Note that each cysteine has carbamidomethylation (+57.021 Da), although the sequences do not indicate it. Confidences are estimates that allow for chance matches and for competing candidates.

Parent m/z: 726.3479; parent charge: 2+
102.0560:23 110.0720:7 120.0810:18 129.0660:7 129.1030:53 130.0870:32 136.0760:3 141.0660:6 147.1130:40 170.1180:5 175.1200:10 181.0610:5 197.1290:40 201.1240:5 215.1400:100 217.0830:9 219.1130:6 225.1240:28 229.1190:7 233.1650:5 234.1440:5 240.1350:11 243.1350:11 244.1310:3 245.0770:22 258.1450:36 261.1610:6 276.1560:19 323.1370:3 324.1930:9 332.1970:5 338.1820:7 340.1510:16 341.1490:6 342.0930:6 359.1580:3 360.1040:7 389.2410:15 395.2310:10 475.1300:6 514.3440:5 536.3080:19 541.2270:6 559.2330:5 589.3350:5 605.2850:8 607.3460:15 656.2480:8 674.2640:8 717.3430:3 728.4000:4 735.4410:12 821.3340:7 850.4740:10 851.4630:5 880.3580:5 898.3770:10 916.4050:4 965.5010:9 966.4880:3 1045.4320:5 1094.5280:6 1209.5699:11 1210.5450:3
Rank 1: ELDEDDKAFLEK (prob. 0.99)
Mods: none
Molecular formula: C63H98N14O25
Mass error: -1.0 ppm
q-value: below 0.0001
Species: Neurospora crassa
Ions assigned: 102.06 = a1+; 120.08 = F immonium; 129.10 = y1-H2O+; 130.09 = y1-NH3+; 147.11 = y1+; 201.12 = internal LD-CO; 215.14 = a2+; 217.08 = internal DE-CO; 219.11 = internal AF; 225.12 = b2-H2O+; 229.12 = internal LD; 233.17 = internal FL-CO; 243.14 = b2+; 244.13 = internal DK; 245.08 = internal DE; 258.15 = y2-H2O+; 261.16 = internal FL; 276.16 = y2+; 332.20 = internal AFL; 340.15 = b3-H2O+; 342.09 = internal DED-H2O; 359.16 = internal DDK; 360.10 = internal DED; 389.24 = y3+; 475.13 = internal DEDD; 536.31 = y4+; 589.34 = y5-H2O+; 605.29 = y10++; 607.35 = y5+; 717.34 = p-H2O++; 735.44 = y6+; 850.47 = y7+; 898.38 = b8-H2O+; 965.50 = y8+; 1094.53 = y9+; 1209.57 = y10+

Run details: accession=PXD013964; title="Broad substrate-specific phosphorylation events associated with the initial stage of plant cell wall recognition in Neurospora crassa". The sample material stems from Neurospora crassa. Sample details: strain: FGSC 2489; genotype: wild type; medium: Vogel's salts, pre-grown on 2% sucrose; treatment: cellobiose; dose: 0.5%; time: 2 minute. The protein sample was treated with trypsin for digestion. Which instrument? Q Exactive.